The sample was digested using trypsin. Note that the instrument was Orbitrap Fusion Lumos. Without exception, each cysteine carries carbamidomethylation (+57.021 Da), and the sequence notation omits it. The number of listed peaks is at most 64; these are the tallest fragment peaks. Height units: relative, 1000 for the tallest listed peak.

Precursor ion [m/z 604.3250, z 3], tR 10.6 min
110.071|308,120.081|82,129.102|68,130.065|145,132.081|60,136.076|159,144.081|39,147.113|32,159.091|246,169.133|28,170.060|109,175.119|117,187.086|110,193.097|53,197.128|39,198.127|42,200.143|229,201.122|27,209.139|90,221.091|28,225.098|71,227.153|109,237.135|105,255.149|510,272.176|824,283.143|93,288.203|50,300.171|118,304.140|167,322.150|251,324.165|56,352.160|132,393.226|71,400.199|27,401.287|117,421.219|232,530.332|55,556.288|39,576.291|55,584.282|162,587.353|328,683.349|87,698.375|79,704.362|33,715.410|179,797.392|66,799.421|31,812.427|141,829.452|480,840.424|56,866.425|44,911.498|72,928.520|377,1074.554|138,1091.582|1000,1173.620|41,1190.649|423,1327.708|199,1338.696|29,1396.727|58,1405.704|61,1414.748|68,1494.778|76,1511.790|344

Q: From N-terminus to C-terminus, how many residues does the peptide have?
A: Residue count: 15.

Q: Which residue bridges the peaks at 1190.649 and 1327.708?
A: The distance between the peaks is 137.059, which fits the residue mass of histidine (H), 137.059.

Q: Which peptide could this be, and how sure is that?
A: WLPSHVYVNQGEILR
Conf.: 99%

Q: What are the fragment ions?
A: y9 at 1091.582; a2 at 272.176; y7 at 829.452; y10 at 1190.649; y8 at 928.520; y13 at 1511.790; y5 at 587.353; H immonium at 110.071; internal PSH at 322.150; W immonium at 159.091; internal PSHV at 421.219; y11 at 1327.708; y6 at 715.410; internal PSH-H2O at 304.140; internal PSHVY at 584.282; Y immonium at 136.076; y7-NH3 at 812.427; y9-NH3 at 1074.554; b2 at 300.171; y3 at 401.287; y1 at 175.119; internal HV at 237.135; internal HV-CO at 209.139; internal PSHVYV at 683.349; y13-NH3 at 1494.778; y8-NH3 at 911.498; internal SH at 225.098; y12 at 1414.748; y12-H2O at 1396.727; internal SHV at 324.165; y4 at 530.332; y2 at 288.203; y10-NH3 at 1173.620; internal HVY at 400.199

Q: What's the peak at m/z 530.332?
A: The identity of the m/z 530.332 peak is y4: the last 4 residues (EILR), charge 1+.

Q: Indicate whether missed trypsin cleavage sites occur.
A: Zero missed sites.

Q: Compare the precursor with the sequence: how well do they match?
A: We calculate m/z 604.3248, so the error is +0.3 ppm.